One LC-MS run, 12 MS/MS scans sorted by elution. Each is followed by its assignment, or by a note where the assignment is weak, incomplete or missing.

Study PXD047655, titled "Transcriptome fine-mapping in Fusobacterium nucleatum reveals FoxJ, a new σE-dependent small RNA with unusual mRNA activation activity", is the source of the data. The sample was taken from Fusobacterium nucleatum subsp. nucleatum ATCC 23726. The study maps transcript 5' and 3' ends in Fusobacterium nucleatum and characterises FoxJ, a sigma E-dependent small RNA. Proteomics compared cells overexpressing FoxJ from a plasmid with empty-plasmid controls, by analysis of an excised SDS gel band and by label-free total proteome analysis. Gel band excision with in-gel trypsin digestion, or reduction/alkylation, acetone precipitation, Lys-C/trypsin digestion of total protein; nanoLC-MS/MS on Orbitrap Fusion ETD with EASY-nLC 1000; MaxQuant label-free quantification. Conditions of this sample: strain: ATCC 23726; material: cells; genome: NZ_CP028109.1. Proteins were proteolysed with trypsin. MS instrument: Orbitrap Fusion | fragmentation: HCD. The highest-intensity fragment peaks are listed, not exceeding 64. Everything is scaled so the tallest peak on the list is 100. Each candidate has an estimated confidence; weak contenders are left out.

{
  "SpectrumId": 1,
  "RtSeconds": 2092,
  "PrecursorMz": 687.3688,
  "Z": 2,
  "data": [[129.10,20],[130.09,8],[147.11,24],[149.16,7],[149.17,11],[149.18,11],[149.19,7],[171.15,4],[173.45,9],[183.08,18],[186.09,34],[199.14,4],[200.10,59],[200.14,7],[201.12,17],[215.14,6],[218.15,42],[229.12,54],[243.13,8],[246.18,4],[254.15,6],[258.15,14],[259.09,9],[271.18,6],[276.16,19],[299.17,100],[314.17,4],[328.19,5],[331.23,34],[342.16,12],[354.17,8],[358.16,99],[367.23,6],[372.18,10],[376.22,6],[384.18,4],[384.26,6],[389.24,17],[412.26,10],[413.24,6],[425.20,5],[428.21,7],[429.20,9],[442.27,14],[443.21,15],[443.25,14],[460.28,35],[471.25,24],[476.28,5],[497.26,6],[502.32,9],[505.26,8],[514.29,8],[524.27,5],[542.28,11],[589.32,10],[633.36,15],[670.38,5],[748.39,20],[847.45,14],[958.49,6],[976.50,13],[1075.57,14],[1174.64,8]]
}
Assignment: AQVVEVN[Deamidated]KETQK, 98%
Modifications: deamidation on N7
Calculated monoisotopic mass: 1372.7198 Da
Mass error: +2.4 ppm
Share of listed intensity explained: 37%
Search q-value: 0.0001
Order taken from the database: A1-Q2, T10-Q11
Peak annotations: y1-H2O at 129.10 | y1-NH3 at 130.09 | y1 at 147.11 | b2-NH3 at 183.08 | b2 at 200.10 | y2-NH3 at 258.15 | a3 at 271.18 | b3 at 299.17 | int(VVE) at 328.19 | y3 at 376.22 | int(VEVN[Deamidated]) at 443.21 | y4 at 505.26 | y5 at 633.36 | y6 at 748.39 | y7 at 847.45 | y8-H2O at 958.49 | y8 at 976.50 | y9 at 1075.57 | y10 at 1174.64

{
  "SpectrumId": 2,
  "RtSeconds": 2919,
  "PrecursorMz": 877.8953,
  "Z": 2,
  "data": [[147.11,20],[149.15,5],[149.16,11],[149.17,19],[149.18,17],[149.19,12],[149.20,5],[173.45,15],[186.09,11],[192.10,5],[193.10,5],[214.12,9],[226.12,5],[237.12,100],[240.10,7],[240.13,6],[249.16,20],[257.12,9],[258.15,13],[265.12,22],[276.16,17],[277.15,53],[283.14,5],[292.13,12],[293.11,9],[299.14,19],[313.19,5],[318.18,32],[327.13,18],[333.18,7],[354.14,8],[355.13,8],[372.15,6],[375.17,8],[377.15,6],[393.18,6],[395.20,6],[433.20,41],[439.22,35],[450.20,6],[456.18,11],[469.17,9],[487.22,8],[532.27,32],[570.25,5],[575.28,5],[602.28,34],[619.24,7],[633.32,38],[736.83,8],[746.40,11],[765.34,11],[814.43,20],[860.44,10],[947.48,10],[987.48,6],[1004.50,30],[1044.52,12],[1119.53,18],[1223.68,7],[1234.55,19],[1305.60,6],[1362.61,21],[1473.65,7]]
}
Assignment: TYQGADN[Deamidated]GSNLTVDGNK, 99%
Modifications: deamidation on N7
Calculated monoisotopic mass: 1753.7755 Da
Mass error: +0.3 ppm
Share of listed intensity explained: 51%
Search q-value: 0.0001
Order taken from the database: T1-Y2, G15-N16
Peak annotations: y1 at 147.11 | int(QG) at 186.09 | a2 at 237.12 | int(QGA) at 257.12 | b2 at 265.12 | int(YQ) at 292.13 | y3 at 318.18 | int(QGAD) at 372.15 | b3-H2O at 375.17 | b3 at 393.18 | y4 at 433.20 | b4 at 450.20 | y5 at 532.27 | b6-NH3 at 619.24 | y6 at 633.32 | y15-H2O 2+ at 736.83 | y7 at 746.40 | y8 at 860.44 | y9 at 947.48 | y10-NH3 at 987.48 | y10 at 1004.50 | y11 at 1119.53 | y12 at 1234.55 | y13 at 1305.60 | y14 at 1362.61 | y15-NH3 at 1473.65

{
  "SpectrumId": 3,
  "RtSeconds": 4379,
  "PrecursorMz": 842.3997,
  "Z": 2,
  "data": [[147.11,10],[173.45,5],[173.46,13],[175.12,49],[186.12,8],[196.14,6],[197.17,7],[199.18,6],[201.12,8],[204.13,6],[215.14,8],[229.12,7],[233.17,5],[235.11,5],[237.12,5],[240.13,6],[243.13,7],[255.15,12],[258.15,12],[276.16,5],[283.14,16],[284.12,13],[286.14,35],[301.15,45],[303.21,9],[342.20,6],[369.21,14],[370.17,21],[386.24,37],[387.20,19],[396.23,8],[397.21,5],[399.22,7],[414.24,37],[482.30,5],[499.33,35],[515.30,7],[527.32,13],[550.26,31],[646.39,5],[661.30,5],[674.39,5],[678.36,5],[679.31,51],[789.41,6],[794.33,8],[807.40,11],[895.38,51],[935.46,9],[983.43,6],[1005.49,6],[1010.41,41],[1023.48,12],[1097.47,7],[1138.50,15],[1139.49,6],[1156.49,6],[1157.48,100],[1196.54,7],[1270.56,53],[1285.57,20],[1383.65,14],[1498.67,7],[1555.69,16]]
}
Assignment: KGDIIFDTDEYPN[Deamidated]R, 98%
Modifications: deamidation on N13
Calculated monoisotopic mass: 1682.7788 Da
Mass error: +3.6 ppm
Share of listed intensity explained: 75%
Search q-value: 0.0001
Order taken from the database: P12-N13
Peak annotations: y1 at 175.12 | b2 at 186.12 | int(DI-CO) at 201.12 | int(DI) at 229.12 | b3-H2O at 283.14 | b3-NH3 at 284.12 | int(GDI) at 286.14 | b3 at 301.15 | int(DII) at 342.20 | y3-NH3 at 370.17 | a4 at 386.24 | y3 at 387.20 | b4-H2O at 396.23 | b4-NH3 at 397.21 | int(GDII) at 399.22 | b4 at 414.24 | a5 at 499.33 | b5 at 527.32 | y4 at 550.26 | a6 at 646.39 | y5-H2O at 661.30 | b6 at 674.39 | y5 at 679.31 | b7 at 789.41 | y6 at 794.33 | y7 at 895.38 | b9 at 1005.49 | y8 at 1010.41 | y9 at 1157.48 | y10 at 1270.56 | y11 at 1383.65 | y12 at 1498.67 | y13 at 1555.69

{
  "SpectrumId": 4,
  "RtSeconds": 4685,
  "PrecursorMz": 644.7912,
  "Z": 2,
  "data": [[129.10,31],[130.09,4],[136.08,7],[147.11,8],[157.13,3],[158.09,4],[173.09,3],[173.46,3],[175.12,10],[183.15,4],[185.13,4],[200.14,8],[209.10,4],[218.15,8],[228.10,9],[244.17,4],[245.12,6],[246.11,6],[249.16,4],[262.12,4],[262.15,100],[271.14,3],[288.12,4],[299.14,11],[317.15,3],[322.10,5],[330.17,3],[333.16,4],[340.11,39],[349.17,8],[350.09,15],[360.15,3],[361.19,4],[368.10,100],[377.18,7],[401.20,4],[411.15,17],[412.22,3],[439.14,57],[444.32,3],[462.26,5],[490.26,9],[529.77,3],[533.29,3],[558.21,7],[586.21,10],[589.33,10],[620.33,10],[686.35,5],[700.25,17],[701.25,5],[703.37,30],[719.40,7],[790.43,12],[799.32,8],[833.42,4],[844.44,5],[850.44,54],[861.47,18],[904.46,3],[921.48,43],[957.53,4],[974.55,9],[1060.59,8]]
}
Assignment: C[Pyro-carbamidomethyl]SHAFNVLDSR, 75%
Peak annotations: y1-NH3 at 158.09 | y1 at 175.12 | int(HA) at 209.10 | y2-NH3 at 245.12 | int(FN) at 262.12 | y2 at 262.15 | int(AFN) at 333.16 | a3 at 340.11 | b3-H2O at 350.09 | y3-NH3 at 360.15 | int(FNV) at 361.19 | b3 at 368.10 | y3 at 377.18 | a4 at 411.15 | b4 at 439.14 | y4 at 490.26 | y9 2+ at 529.77 | a5 at 558.21 | b5 at 586.21 | y5 at 589.33 | y6-NH3 at 686.35 | b6 at 700.25 | y6 at 703.37 | b7 at 799.32 | y7-NH3 at 833.42 | y7 at 850.44 | y8-NH3 at 904.46 | y8 at 921.48

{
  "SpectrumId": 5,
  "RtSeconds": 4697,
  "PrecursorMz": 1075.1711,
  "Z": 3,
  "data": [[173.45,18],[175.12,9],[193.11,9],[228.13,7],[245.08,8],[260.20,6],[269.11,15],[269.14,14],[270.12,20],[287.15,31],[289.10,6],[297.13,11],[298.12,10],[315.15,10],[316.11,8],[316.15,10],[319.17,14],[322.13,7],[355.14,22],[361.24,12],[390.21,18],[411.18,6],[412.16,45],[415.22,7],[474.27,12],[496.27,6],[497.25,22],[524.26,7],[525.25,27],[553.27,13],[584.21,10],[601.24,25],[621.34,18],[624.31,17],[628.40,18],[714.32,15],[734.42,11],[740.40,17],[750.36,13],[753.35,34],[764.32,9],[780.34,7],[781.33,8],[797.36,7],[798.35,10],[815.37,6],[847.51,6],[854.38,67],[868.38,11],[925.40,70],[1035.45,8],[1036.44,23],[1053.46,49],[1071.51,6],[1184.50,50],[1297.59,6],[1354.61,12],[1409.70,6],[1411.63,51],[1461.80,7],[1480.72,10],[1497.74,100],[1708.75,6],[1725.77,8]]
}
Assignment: DDLKNIEARHM[Oxidation]ATGNYDENDLSSIENLK selected as M+2, 10%; else DDLKN[Deamidated]IEARHM[Oxidation]ATGNYDENDLSSIENLK selected as M+1, 10%; else DDLKNIEARHM[Oxidation]ATGN[Deamidated]YDENDLSSIENLK selected as M+1, 10%; else DDLKNIEARHM[Oxidation]ATGNYDENDLSSIEN[Deamidated]LK selected as M+1, 10%
Peak annotations, assuming the first: y2 at 260.20 | a3 at 316.15

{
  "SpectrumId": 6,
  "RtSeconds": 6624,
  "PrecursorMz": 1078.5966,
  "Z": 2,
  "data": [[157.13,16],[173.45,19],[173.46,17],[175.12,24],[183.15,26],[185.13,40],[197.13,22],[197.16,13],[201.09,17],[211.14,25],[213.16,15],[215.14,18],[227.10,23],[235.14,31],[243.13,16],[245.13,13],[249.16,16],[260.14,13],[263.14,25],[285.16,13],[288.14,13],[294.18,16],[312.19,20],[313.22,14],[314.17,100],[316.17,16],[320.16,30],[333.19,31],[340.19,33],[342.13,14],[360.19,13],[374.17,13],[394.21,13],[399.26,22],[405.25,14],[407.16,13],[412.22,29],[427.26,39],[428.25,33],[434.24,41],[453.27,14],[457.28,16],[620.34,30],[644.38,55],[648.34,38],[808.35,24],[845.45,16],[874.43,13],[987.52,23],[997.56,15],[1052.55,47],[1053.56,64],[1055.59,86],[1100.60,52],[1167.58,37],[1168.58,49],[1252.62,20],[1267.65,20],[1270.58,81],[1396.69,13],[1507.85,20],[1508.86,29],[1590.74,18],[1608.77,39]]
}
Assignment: KLAN[Deamidated]GYPEIIPLSNPITWK selected as M+1, 75%
Peak annotations: int(PIT-H2O) at 294.18 | int(PIT) at 312.19 | b3 at 313.22 | y2-NH3 at 316.17 | y2 at 333.19 | int(PEI) at 340.19 | int(AN[Deamidated]GY) at 407.16 | int(PLSN) at 412.22 | b4 at 428.25 | y3 at 434.24 | int(PEII) at 453.27 | a6 at 620.34 | y5 at 644.38 | b6 at 648.34 | y7 at 845.45 | b8 at 874.43 | b9 at 987.52 | y9 at 1055.59 | b10 at 1100.60 | y13 at 1507.85 | y13 13C at 1508.86

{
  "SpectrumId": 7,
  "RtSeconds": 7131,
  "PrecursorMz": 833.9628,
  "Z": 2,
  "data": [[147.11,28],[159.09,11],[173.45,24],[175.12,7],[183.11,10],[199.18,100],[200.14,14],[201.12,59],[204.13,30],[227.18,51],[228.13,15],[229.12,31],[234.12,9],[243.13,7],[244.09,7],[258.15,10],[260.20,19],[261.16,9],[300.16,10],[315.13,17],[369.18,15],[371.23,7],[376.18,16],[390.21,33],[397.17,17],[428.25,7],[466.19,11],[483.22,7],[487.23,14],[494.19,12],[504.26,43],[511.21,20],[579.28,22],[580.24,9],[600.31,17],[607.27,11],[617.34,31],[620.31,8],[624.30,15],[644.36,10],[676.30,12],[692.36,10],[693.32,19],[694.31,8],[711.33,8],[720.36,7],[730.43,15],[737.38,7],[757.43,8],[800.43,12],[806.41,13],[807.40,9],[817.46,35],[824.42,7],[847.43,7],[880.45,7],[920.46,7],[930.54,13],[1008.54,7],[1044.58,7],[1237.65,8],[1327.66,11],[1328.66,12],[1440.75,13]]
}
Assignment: ILLD[Dehydrated]GENLSIINWGK, 75%; else ILLDGE[Dehydrated]NLSIINWGK, 15%
Peak annotations, assuming the first: y1 at 147.11 | imm. W at 159.09 | int(LS-H2O) at 183.11 | a2 at 199.18 | int(NL-CO) at 200.14 | int(LS) at 201.12 | y2 at 204.13 | b2 at 227.18 | int(NL) at 228.13 | int(EN) at 244.09 | y3 at 390.21 | int(LD[Dehydrated]GE) at 397.17 | int(NLSI) at 428.25 | y4-NH3 at 487.23 | y4 at 504.26 | y5-NH3 at 600.31 | y5 at 617.34 | b7-NH3 at 720.36 | y6 at 730.43 | b7 at 737.38 | y7-NH3 at 800.43 | y7 at 817.46 | b9-NH3 at 920.46 | y8 at 930.54 | y9 at 1044.58 | y12 at 1327.66 | y12 13C at 1328.66 | y13 at 1440.75

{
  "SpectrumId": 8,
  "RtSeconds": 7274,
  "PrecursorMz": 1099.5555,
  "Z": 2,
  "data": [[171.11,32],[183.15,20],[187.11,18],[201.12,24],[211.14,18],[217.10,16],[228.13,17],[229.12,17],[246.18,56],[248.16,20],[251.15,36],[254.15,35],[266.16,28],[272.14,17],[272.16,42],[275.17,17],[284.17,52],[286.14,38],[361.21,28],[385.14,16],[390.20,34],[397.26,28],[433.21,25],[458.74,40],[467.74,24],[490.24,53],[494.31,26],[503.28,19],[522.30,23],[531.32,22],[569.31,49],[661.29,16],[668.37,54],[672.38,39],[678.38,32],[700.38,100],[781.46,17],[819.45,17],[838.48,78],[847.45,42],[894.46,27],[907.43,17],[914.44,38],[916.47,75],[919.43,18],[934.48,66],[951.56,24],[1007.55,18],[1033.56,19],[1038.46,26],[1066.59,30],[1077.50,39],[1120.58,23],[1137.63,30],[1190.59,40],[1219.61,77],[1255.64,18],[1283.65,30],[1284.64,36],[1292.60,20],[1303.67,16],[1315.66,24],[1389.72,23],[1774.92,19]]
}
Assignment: VATLHGGYDYLLSEFGIDVK selected as M+1, 90%
Modifications: none
Calculated monoisotopic mass: 2196.1103 Da
Share of listed intensity explained: 26%
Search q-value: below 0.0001
Order taken from the database: V1-A2, L4-H5, G6-D9, S13-E14, G16-I17, V19-K20
Peak annotations: b2 at 171.11 | y2 at 246.18 | b3-H2O at 254.15 | b3 at 272.16 | int(GID) at 286.14 | y3 at 361.21 | int(FGID) at 433.21 | a5 at 494.31 | b5 at 522.30 | y5 at 531.32 | y6 at 678.38 | y8 at 894.46 | b9 at 914.44 | y9 at 1007.55 | b10 at 1077.50 | b11 at 1190.59 | b12 at 1303.67

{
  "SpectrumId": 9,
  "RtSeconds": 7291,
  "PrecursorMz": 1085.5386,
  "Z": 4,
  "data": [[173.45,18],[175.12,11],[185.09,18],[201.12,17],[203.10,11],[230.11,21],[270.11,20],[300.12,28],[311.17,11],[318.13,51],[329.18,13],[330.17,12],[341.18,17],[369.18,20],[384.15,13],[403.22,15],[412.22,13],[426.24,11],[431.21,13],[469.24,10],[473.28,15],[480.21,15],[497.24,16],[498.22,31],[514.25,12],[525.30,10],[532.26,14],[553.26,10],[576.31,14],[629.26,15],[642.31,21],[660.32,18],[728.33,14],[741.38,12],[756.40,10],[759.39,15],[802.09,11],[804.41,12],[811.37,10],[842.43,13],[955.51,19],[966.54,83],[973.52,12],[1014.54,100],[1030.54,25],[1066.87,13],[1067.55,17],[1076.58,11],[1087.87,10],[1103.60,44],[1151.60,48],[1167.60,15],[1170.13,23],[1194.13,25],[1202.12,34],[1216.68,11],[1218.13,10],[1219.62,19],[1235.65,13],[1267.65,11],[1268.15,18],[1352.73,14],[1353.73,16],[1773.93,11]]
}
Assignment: unknown

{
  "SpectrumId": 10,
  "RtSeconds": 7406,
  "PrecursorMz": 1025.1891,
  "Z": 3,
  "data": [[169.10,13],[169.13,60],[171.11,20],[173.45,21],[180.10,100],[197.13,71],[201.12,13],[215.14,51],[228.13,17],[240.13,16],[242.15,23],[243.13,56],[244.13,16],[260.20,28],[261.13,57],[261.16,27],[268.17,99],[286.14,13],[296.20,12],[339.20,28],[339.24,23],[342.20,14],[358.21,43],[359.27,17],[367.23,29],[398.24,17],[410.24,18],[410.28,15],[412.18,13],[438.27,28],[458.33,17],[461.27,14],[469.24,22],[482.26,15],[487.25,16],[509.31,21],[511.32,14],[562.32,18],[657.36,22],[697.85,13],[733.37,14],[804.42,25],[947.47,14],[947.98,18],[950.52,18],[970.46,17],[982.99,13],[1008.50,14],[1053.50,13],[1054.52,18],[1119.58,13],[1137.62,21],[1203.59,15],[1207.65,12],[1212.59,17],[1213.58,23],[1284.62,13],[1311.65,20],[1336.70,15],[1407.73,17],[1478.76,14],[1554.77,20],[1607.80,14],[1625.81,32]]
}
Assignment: LM[Oxidation]LSGANVLLFDNPSDHLDLESITSLNK selected as M+1, 35%; else LM[Oxidation]LSGAN[Deamidated]VLLFDNPSDHLDLESITSLNK, 15%; else LM[Oxidation]LSGANVLLFDN[Deamidated]PSDHLDLESITSLNK, 5%
Peak annotations, assuming the first: b2-CH4SO at 197.13 | y2-NH3 at 244.13 | b2 at 261.13 | y2 at 261.16 | y4 at 461.27 | y5 at 562.32 | y10 at 1119.58 | y14-NH3 at 1554.77

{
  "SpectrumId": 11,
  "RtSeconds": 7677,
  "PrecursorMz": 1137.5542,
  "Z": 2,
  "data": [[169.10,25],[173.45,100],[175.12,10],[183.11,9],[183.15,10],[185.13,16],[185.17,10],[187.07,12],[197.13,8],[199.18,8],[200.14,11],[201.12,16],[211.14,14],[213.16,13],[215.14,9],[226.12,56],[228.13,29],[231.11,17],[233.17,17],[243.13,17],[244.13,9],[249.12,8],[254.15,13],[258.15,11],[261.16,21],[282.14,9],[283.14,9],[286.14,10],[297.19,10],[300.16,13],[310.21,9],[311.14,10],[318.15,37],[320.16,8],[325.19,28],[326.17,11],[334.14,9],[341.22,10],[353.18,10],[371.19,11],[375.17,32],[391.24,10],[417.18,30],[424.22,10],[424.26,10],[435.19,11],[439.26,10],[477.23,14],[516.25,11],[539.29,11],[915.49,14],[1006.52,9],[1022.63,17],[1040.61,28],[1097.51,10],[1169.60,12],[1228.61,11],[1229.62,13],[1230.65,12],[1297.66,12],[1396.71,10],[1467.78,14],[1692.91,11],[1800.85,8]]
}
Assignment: DAFTVGIVDDVTHTSLEVGPAM, 90%
Modifications: none
Calculated monoisotopic mass: 2273.0886 Da
Mass error: +2.3 ppm
Share of listed intensity explained: 15%
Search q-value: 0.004
Peptide ends: one end was not made by the enzyme
Order taken from the database: D1-A2, V5-E17, P20-M22
Peak annotations: b2 at 187.07 | y3 at 318.15 | b3 at 334.14 | y4 at 375.17 | b4-H2O at 417.18 | b4 at 435.19 | b5-H2O at 516.25 | b17 at 1800.85

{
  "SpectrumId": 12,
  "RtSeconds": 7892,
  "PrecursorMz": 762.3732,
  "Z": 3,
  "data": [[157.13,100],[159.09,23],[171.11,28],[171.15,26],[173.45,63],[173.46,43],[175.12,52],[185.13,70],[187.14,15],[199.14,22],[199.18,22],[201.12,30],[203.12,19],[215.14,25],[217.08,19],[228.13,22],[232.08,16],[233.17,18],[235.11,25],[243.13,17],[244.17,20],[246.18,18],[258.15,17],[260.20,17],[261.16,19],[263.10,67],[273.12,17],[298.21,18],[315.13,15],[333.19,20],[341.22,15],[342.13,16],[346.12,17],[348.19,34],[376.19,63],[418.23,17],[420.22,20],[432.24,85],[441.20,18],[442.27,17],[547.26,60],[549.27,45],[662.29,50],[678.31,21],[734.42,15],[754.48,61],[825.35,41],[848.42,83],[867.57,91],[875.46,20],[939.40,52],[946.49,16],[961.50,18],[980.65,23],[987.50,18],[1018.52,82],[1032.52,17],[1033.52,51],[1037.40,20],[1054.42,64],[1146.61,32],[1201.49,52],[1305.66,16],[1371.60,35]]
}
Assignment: AIITNGLMVGLFDNYDDWAR selected as M+1, 55%; else AIITN[Deamidated]GLMVGLFDNYDDWAR, 40%
Peak annotations, assuming the first: a2 at 157.13 | imm. W at 159.09 | y1 at 175.12 | b2 at 185.13 | int(TNG) at 273.12 | b3 at 298.21 | int(LFD) at 376.19 | y3 at 432.24 | int(IITN) at 442.27 | y4 at 547.26 | y5 at 662.29 | y6 at 825.35 | y7 at 939.40 | y8-NH3 at 1037.40 | y8 at 1054.42 | y9 at 1201.49 | y11 at 1371.60